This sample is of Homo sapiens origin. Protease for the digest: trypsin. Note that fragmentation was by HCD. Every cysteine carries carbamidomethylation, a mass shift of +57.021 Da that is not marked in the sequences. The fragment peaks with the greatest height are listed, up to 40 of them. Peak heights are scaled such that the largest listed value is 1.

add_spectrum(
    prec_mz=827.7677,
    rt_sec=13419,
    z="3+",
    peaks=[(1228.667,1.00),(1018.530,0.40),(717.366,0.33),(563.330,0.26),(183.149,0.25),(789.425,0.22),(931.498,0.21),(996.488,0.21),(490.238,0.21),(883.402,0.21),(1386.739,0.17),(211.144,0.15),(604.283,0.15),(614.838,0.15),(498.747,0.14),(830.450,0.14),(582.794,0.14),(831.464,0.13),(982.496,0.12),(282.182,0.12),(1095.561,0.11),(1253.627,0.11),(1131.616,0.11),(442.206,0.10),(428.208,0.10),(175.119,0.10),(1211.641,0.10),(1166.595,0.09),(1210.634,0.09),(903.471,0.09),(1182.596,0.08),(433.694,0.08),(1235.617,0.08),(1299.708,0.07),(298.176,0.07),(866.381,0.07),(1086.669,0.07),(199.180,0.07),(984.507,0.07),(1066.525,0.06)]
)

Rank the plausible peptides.
[Carbamyl]-EGHSKGPFLVSAPLSTIINWER
Confidence: 0.98

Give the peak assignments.
175.119	y1
490.238	y3
604.283	y4
717.366	y5
830.450	y6
931.498	y7
1018.530	y8
1131.616	y9
1228.667	y10
614.838	y10 2+
1299.708	y11
1386.739	y12
883.402	b8
442.206	b8 2+
996.488	b9
498.747	b9 2+
1095.561	b10
1182.596	b11
1253.627	b12
1211.641	y10-NH3
866.381	b8-NH3
433.694	b8-NH3 2+
582.794	b11-H2O 2+
1235.617	b12-H2O
183.149	internal-PL-CO
211.144	internal-PL
282.182	internal-APL
298.176	internal-PLS